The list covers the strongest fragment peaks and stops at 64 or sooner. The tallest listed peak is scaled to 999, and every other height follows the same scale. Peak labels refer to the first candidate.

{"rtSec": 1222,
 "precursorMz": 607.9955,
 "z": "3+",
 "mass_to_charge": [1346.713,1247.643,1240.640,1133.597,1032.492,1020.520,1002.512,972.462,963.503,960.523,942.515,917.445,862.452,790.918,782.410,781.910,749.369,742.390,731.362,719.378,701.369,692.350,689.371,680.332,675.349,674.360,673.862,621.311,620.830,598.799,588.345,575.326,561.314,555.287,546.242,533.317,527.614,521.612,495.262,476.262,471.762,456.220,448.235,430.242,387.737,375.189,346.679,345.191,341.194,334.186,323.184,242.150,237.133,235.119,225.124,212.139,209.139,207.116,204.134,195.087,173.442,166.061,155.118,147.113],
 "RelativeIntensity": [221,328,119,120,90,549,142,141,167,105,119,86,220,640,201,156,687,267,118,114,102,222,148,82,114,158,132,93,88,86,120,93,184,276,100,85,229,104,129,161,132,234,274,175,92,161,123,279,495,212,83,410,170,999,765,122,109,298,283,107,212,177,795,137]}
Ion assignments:
147.113 → y1
204.134 → y2
341.194 → y3
456.220 → y4
555.287 → y5
692.350 → y6
346.679 → y6++
749.369 → y7
375.189 → y7++
862.452 → y8
963.503 → y9
1020.520 → y10
1133.597 → y11
1247.643 → y12
1346.713 → y13
673.862 → y13++
742.390 → y14++
495.262 → y14+++
790.918 → y15++
527.614 → y15+++
242.150 → b2
476.262 → b4
575.326 → b5
689.371 → b6
345.191 → b6++
430.242 → b8++
960.523 → b9
323.184 → y3-H2O
731.362 → y7-H2O
1002.512 → y10-H2O
781.910 → y15-H2O++
782.410 → y15-NH3++
225.124 → b2-NH3
942.515 → b9-H2O
471.762 → b9-H2O++
195.087 → internal-GH
209.139 → internal-HV-CO
235.119 → internal-PH
237.133 → internal-HV
334.186 → internal-PHV
561.314 → internal-PHVNI
674.360 → y13++ 13C
Likeliest peptide: [Delta:H(2)C(2)]-SKPHVNIGTIGHVDHGK
Probability correct: 0.80
Also possible: something else, probability 0.20

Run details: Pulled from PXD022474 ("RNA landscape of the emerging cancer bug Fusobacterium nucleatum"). Sampled organism(s): Fusobacterium nucleatum subsp. nucleatum ATCC 23726. Sample conditions: strain: ATCC 23726. Proteins were cut into peptides with trypsin. Spectra from Orbitrap Fusion, fragmentation method HCD.